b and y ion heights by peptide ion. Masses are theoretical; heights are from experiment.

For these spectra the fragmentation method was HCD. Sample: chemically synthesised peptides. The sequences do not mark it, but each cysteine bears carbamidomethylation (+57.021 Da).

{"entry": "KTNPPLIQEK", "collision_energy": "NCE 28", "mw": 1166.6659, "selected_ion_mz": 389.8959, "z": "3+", "peaks": [[147.11,12,"y(1)"],[202.61,1,"y(3)²⁺"],[221.13,2,"b(4)²⁺"],[230.15,2,"b(2)"],[259.15,6,"y(4)²⁺"],[269.65,6,"b(5)²⁺"],[276.16,24,"y(2)"],[344.19,64,"b(3)"],[364.22,9,"y(6)²⁺"],[404.21,26,"y(3)"],[412.75,19,"y(7)²⁺"],[441.25,81,"b(4)"],[517.30,100,"y(4)"],[520.29,2,"y(9)²⁺"],[538.30,13,"b(5)"],[630.38,47,"y(5)"],[651.38,26,"b(6)"],[727.43,36,"y(6)"],[764.47,2,"b(7)"],[824.49,1,"y(7)"]]}

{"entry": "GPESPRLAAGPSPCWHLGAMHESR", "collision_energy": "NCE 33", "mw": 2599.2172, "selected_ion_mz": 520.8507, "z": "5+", "peaks": [[155.08,53,"b(2)"],[175.12,8,"y(1)"],[262.15,24,"y(2)"],[264.63,15,"y(4)²⁺"],[284.12,13,"b(3)"],[330.15,4,"y(5)²⁺"],[346.50,7,"y(9)³⁺"],[365.67,2,"y(6)²⁺"],[371.16,4,"b(4)"],[391.19,25,"y(3)"],[394.18,9,"y(7)²⁺"],[440.24,10,"b(9)²⁺"],[450.72,12,"y(8)²⁺"],[468.75,4,"b(10)²⁺"],[494.22,65,"y(12)³⁺"],[519.25,28,"y(9)²⁺"],[523.23,6,"y(13)³⁺"],[528.25,25,"y(4)"],[555.59,20,"y(14)³⁺"],[560.79,3,"b(12)²⁺"],[574.59,8,"y(15)³⁺"],[612.29,23,"y(10)²⁺"],[624.31,3,"b(6)"],[659.29,7,"y(5)"],[692.31,25,"y(11)²⁺"],[730.33,6,"y(6)"],[740.83,100,"y(12)²⁺"],[744.03,10,"y(20)³⁺"],[773.04,5,"y(21)³⁺"],[784.35,30,"y(13)²⁺"],[787.35,46,"y(7)"],[808.43,4,"b(8)"],[832.87,10,"y(14)²⁺"],[861.39,10,"y(15)²⁺"],[879.47,6,"b(9)"],[900.44,29,"y(8)"],[936.49,6,"b(10)"],[1037.49,14,"y(9)"],[1223.57,7,"y(10)"],[1223.58,7,"y(22)²⁺"]]}

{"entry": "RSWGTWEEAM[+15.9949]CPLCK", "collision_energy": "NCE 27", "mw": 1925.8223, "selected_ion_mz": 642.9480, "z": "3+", "peaks": [[147.11,100,"y(1)"],[244.12,8,"b(4)²⁺"],[307.14,79,"y(2)"],[339.16,11,"y(5)²⁺"],[387.69,12,"b(6)²⁺"],[412.68,9,"y(6)²⁺"],[420.23,10,"y(3)"],[448.20,12,"y(7)²⁺"],[487.24,18,"b(4)"],[516.73,17,"b(8)²⁺"],[517.28,92,"y(4)"],[552.25,15,"b(9)²⁺"],[588.29,85,"b(5)"],[677.31,90,"y(5)"],[705.78,11,"b(11)²⁺"],[774.37,81,"b(6)"],[824.35,65,"y(6)"],[895.38,56,"y(7)"],[903.41,73,"b(7)"],[1024.43,39,"y(8)"],[1032.45,51,"b(8)"],[1103.49,24,"b(9)"],[1153.47,20,"y(9)"],[1250.53,14,"b(10)"]]}